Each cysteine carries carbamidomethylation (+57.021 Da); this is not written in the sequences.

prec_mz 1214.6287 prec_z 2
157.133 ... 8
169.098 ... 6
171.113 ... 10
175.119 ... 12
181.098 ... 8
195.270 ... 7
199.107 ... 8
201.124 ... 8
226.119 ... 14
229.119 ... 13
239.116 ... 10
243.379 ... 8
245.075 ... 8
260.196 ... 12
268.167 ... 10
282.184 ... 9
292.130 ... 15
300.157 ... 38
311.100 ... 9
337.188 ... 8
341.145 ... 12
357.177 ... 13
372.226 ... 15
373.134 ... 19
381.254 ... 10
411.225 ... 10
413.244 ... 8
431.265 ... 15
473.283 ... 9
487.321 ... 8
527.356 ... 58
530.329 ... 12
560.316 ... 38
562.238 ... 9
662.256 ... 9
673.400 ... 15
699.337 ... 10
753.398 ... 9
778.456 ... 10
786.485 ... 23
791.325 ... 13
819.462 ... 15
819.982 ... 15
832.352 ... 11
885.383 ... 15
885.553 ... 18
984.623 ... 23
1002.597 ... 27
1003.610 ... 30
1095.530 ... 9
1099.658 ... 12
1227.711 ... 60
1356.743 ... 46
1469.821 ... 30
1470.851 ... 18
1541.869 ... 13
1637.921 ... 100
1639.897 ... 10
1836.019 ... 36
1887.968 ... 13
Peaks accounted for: 169.10 internal PA; 171.11 internal VA; 175.12 y1; 181.10 internal PT-18; 199.11 internal PT; 201.12 internal IS; 245.08 internal ED; 282.18 internal PAL; 292.13 b3; 300.16 internal LEG; 373.13 internal AGED; 411.23 internal PALE; 473.28 y5; 560.32 y6; 673.40 y7; 786.49 y8; 791.33 b8; 819.46 y17^2; 885.55 y9; 984.62 y10; 1099.66 y11; 1227.71 y13; 1356.74 y14; 1469.82 y15; 1637.92 y17; 1836.02 y19
Putative peptide: GYAGEDPTPALEGADVVLISAGVAR
Estimated confidence: 99%
Other possibilities: -
PTMs: none | Chemical formula: C106H170N28O37 | Cleavages seen: 14 of 24 | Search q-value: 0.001 | Neutral mass: 2427.243 Da

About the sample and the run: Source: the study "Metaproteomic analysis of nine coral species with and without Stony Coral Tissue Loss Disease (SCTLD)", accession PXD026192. The sample: organism: Diploria labyrinthiformis; material: coral nubbin (tissue with skeleton). Proteins were proteolysed with trypsin. Instrument = Orbitrap Fusion Lumos.